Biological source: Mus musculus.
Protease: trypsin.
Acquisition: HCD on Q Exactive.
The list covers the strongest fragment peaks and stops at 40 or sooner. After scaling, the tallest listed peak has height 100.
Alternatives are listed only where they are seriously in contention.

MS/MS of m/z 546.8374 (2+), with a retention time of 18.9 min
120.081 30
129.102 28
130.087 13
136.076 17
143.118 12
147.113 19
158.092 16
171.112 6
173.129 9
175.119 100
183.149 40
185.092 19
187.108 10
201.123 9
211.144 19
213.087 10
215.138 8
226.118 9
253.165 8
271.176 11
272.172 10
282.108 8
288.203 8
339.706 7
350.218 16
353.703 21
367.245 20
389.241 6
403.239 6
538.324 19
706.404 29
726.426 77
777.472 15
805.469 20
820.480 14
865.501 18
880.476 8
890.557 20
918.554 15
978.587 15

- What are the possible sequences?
  PLRPNQVIR, confident, 99%

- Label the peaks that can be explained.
  158.092 y1-NH3, 175.119 y1, 183.149 a2, 211.144 b2, 271.176 y2-NH3, 288.203 y2, 350.218 b3-NH3, 353.703 b6++, 367.245 b3, 403.239 b7++, 538.324 precursor-NH3++, 706.404 b6, 726.426 y6, 777.472 a7, 805.469 b7, 865.501 y7-NH3, 890.557 a8, 918.554 b8, 978.587 y8-NH3

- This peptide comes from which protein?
  Complement C1q subcomponent subunit B (C1qb, P14106), residues 131 to 139 (not unique: other genes encoding it, 1).

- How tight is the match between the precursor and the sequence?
  The expected m/z is 546.8355, making the error +3.6 ppm.